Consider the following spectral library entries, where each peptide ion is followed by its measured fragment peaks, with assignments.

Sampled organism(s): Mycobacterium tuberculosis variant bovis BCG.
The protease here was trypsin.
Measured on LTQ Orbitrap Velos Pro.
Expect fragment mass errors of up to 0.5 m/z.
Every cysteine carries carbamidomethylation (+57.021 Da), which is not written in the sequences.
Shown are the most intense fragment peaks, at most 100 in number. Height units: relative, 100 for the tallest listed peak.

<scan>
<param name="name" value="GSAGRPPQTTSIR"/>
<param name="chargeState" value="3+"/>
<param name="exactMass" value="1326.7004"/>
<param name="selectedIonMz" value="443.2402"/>
<mz_values>144.95 152.99 175.16 198.02 221.04 367.35 375.32 376.17 389.29 395.27 398.38 412.31 415.55 419.94 422.71 424.29 425.38 426.52 427.54 429.31 431.39 433.51 434.39 437.27 465.93 476.31 515.13 516.42 528.35 542.32 547.93 556.91 557.78 577.33 578.37 583.32 583.95 592.45 593.30 641.00 714.25</mz_values>
<intensity_values>4 1 1 7 2 2 1 3 3 11 1 1 3 1 2 4 4 2 3 1 16 1 2 18 1 2 4 2 4 1 5 59 2 6 1 4 3 100 2 2 1</intensity_values>
<ann>"" "" "" "b3-H2O" "" "b8-H2O++" "" "b8++" "" "y11+++" "" "" "" "" "" "" "" "" "" "" "" "" "" "precursor-H2O+++" "" "" "" "" "y9++" "" "y10-H2O++" "y10++" "" "" "" "" "" "y11++" "" "" ""</ann>
</scan>
Estimated probability: 99%